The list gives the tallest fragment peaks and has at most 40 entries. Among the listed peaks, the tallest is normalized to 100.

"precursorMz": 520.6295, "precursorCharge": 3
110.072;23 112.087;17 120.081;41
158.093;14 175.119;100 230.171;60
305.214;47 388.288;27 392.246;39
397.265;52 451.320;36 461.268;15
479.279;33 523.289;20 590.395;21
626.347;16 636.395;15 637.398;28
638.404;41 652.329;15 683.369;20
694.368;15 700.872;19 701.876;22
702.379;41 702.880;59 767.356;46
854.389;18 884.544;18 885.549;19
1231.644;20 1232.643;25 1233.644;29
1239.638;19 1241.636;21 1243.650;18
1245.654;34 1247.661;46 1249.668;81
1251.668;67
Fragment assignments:
112.087  imm(R-NH3)
158.093  y1-NH3
175.119  y1
305.214  whole tag
392.246  b1
397.265  y4++
523.289  b2
590.395  y2-NH3
652.329  b3
767.356  b4
854.389  b5
Matches:
* [+304.2071]-SMEDSVK[+304.2071]R | 99%
Formula: C53[13C]14H116N14[15N]4O21S; Error: +2.1 ppm; Intensity explained: 30%; Neutral mass: 1558.867 Da

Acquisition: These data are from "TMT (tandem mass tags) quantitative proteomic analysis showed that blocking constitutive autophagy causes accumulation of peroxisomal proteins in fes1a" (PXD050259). The analysed material came from Arabidopsis thaliana. Experimental condition: material: seedlings; medium: MS solid medium. Digested with trypsin. Fragment spectra were generated by HCD and measured on Q Exactive HF.